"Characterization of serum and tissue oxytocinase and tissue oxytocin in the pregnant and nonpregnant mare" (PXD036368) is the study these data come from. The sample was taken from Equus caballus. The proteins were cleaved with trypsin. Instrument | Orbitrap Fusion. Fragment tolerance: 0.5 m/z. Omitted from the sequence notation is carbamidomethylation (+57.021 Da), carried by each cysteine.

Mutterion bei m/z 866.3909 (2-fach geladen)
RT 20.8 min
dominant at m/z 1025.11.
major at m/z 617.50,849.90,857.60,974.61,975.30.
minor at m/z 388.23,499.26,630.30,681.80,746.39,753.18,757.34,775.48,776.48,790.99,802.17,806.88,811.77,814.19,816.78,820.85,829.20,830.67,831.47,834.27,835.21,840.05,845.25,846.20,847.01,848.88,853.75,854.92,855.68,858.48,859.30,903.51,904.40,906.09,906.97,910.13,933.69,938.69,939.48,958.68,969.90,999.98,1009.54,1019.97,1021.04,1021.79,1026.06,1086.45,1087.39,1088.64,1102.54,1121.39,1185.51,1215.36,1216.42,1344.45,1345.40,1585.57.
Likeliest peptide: [Gln->pyro-Glu]-QEEEMQAKEEELQK
Reliability: 99%
PTMs: cyclisation to pyroglutamate on the N-terminus
Mass error: +0.2 ppm
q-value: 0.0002
Protein: Myosin-11 (MYH11, A0A5F5PQB1)
Neutral mass: 1730.767 Da
Assignments:
974.61: y8
857.60: p-H2O 2+
617.50: y10 2+
775.48: y6
499.26: b4
903.51: y7
776.48: y6 isotope
630.30: b5
746.39: y12 2+
1102.54: y9
388.23: y3
1086.45: b9